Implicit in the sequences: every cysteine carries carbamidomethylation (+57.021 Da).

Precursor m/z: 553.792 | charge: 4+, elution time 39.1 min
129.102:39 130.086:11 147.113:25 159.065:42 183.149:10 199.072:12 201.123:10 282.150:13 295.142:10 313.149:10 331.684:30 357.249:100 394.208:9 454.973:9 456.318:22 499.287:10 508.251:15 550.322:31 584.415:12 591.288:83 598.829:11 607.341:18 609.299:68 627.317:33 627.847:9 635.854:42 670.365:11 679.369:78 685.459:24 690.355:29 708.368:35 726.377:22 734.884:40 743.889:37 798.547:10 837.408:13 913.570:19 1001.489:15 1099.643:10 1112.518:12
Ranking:
  EGKPGGTVESGNGEDLTKVPLK | 0.99
Calculated monoisotopic mass: 2211.1383 Da
Explained intensity: 70%
Protein match: Lariat debranching enzyme (DBR1, Q9UK59)
Residues: 490-511
Species: Homo sapiens
Measured neutral mass: 2211.139 Da
Ions assigned:
147.113 → y1
357.249 → y3
456.318 → y4
584.415 → y5
685.459 → y6
798.547 → y7
913.570 → y8
1099.643 → y10
550.322 → y10++
607.341 → y11++
635.854 → y12++
679.369 → y13++
743.889 → y14++
726.377 → b8
129.102 → y1-H2O
130.086 → y1-NH3
598.829 → y11-NH3++
670.365 → y13-H2O++
734.884 → y14-H2O++
394.208 → b4-H2O
508.251 → b6-H2O
609.299 → b7-H2O
708.368 → b8-H2O
837.408 → b9-H2O
201.123 → int. TV
313.149 → int. PGGT

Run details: The material is from Homo sapiens. Peptides were generated by digestion with trypsin. The spectra were recorded with HCD fragmentation.